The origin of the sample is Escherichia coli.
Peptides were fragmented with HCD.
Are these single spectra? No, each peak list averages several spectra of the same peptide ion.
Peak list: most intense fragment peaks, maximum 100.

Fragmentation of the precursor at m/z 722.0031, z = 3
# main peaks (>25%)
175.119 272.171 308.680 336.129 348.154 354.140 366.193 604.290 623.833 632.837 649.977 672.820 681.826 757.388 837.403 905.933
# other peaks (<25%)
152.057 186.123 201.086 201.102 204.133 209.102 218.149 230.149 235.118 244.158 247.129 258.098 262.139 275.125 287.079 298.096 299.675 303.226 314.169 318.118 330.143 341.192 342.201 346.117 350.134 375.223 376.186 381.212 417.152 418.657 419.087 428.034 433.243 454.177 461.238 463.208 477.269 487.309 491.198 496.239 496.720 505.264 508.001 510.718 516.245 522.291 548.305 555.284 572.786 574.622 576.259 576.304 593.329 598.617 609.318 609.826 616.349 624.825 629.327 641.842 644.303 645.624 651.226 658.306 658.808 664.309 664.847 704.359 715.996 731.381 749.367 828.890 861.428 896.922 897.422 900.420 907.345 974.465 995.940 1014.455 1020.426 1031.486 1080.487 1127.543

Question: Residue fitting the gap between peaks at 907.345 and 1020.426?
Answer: The spacing of 113.081 matches leucine or isoleucine (L/I), whose residue mass is 113.084.

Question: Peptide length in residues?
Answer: Residue count: 19.

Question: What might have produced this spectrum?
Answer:
#1 SEHHC[Carbamidomethyl]GQAIINADDEVGRR [99%]

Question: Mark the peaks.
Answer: y1 (175.119); y4 (487.309); y4^2 (244.158); y5 (616.349); y5^2 (308.680); y6 (731.381); y6^2 (366.193); y9 (1031.486); y9^2 (516.245); y10^2 (572.786); y11^2 (629.327); y12^2 (664.847); y14^2 (757.388); y15^2 (837.403); y16^2 (905.933); y16^3 (604.290); y17^2 (974.465); y17^3 (649.977); b3 (354.140); b4 (491.198); b5 (651.226); b7^2 (418.657); b8 (907.345); b8^2 (454.177); b9 (1020.426); b9^2 (510.718); y5-18^2 (299.675); y8-17 (900.420); y9-17 (1014.455); y10-17 (1127.543); y15-17^2 (828.890); y16-18^2 (896.922); y16-17^2 (897.422); b3-18 (336.129); a4 (463.208); prec-18^3 (715.996); int C[Carbamidomethyl]GQ (346.117); int C[Carbamidomethyl]GQA (417.152)